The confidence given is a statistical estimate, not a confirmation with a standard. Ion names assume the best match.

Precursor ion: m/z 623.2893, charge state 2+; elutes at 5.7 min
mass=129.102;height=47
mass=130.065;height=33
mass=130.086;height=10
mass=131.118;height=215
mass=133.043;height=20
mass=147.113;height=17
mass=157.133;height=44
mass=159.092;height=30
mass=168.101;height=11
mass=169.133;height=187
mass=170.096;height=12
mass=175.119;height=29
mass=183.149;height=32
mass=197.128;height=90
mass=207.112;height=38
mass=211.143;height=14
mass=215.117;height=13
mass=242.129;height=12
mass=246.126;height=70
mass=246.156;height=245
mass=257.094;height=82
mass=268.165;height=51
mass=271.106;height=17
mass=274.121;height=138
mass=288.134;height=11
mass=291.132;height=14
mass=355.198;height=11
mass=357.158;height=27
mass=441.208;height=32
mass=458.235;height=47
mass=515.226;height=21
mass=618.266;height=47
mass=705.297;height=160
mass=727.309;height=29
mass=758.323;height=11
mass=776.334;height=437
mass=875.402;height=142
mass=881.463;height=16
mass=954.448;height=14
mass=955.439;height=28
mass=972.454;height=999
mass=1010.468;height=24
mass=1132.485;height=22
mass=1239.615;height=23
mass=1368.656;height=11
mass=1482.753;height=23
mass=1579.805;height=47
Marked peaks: {"175.119": "y1 +R", "246.156": "y2 +A", "458.235": "y4 +PD", "618.266": "y5 +C[Carbamidomethyl]", "705.297": "y6 +S", "776.334": "y7 +A", "875.402": "y8 +V", "972.454": "y9 +P", "1132.485": "y10 +C[Carbamidomethyl]", "274.121": "b2 +LC[Carbamidomethyl]", "441.208": "y4-NH3", "758.323": "y7-H2O", "954.448": "y9-H2O", "246.126": "a2", "169.133": "int PV-CO", "197.128": "int PV", "268.165": "int PVA", "355.198": "int PVAS", "357.158": "int C[Carbamidomethyl]PV", "515.226": "int PVASC[Carbamidomethyl]", "133.043": "imm. C(cam)"}
Leading candidate: LC[Carbamidomethyl]PVASC[Carbamidomethyl]PDAR
Chance of being right: 99%
Competing matches: -
Precursor mass error: -0.1 ppm
Intensity explained: 77%
Backbone bonds with an ion: 9 of 10

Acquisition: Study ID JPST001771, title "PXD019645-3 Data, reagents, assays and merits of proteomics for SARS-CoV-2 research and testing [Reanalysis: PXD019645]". Conditions of this sample: material: cells. Enzymatic digestion was performed using trypsin. Instrument = Orbitrap Fusion Lumos.